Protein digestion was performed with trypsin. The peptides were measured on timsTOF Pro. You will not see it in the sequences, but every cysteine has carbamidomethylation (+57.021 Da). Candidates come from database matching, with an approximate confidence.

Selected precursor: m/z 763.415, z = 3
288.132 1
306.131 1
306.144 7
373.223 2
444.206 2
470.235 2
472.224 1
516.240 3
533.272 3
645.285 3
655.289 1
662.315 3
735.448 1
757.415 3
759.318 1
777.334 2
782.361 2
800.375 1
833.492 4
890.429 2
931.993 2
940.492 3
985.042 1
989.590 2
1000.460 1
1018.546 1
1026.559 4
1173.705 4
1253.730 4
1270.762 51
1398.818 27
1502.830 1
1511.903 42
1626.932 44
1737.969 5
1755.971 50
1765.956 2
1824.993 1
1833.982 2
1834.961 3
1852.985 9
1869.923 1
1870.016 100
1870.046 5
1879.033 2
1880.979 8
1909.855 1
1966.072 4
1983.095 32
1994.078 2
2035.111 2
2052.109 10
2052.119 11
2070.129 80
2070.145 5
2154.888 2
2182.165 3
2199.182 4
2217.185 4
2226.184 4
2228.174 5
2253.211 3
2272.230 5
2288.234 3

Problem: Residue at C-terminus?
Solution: R (arginine).

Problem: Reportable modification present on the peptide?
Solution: No, nothing to report.

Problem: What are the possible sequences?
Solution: AFSLNEDLQPALRPVTLTFR (confidence 99%)

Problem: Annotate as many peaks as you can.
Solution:
| m/z | ion |
|---|---|
| 288.132 | b3-H2O |
| 306.144 | b3 |
| 444.206 | int(SLNE) |
| 516.240 | b5-NH3 |
| 533.272 | b5 |
| 645.285 | b6-NH3 |
| 662.315 | b6 |
| 757.415 | precursor-H2O+++ |
| 777.334 | b7 |
| 833.492 | y7 |
| 890.429 | b8 |
| 989.590 | y8 |
| 1026.559 | y18-H2O++ |
| 1173.705 | y10 |
| 1253.730 | y11-NH3 |
| 1270.762 | y11 |
| 1398.818 | y12 |
| 1511.903 | y13 |
| 1626.932 | y14 |
| 1737.969 | y15-H2O |
| 1755.971 | y15 |
| 1852.985 | y16-NH3 |
| 1870.016 | y16 |
| 1966.072 | y17-NH3 |
| 1983.095 | y17 |
| 2052.119 | y18-H2O |
| 2070.129 | y18 |
| 2199.182 | y19-H2O |
| 2217.185 | y19 |
| 2288.234 | precursor |

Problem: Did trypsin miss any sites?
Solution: No missed sites.

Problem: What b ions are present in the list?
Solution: b3, b5, b6, b7 and b8.

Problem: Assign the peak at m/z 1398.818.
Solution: It is y12 at m/z 1398.818: the last 12 residues (QPALRPVTLTFR), charge 1+.

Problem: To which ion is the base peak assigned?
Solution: m/z 1870.016 represents y16, namely the last 16 residues (NEDLQPALRPVTLTFR), charge 1+.